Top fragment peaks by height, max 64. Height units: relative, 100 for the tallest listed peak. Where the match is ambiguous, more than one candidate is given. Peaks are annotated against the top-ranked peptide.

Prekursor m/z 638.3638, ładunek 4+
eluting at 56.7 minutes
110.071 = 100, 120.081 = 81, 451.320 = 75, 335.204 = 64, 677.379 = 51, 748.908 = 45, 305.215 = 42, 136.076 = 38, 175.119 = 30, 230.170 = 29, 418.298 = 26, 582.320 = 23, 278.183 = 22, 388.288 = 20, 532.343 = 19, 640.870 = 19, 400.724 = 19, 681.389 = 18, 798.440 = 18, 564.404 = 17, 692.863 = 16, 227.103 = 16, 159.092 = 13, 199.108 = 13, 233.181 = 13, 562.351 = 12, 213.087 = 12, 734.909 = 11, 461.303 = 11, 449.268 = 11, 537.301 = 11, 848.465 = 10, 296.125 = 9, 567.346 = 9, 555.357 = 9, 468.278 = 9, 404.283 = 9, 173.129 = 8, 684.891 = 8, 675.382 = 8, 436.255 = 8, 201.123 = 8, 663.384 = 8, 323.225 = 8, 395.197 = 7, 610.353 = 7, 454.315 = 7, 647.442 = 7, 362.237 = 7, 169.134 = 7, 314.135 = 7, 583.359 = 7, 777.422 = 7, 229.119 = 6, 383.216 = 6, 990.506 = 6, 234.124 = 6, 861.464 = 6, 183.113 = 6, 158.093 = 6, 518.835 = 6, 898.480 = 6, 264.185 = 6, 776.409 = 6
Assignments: 451.320 [y1]; 564.404 [y2]; 362.237 [b1]; 454.315 [b3(2+)]; 518.835 [b4(2+)]; 583.359 [b5(2+)]; 640.870 [b6(2+)]; 748.908 [b8(2+)]; 798.440 [b9(2+)]; 647.442 [y3-CH4SO]; 675.382 [b7-H2O(2+)]; 305.215 [cleaved tag]
Proposed peptide: [+304.2071]-GK[+304.2071]IEEDSEVLMM[+15.9949]IK[+304.2071] - tentative; alternatively [+304.2071]-GK[+304.2071]IEEDSEVLM[+15.9949]MIK[+304.2071] - tentative
Protein's organism: Homo sapiens
Neutral mass: 2549.426 Da

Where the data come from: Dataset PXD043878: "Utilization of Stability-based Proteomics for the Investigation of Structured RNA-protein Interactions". Sample origin: Homo sapiens. Recorded for this sample: strain: LNCaP; material: nuclear lysate. The digest was prepared with trypsin. How were the spectra acquired? On Orbitrap Exploris 480, using HCD.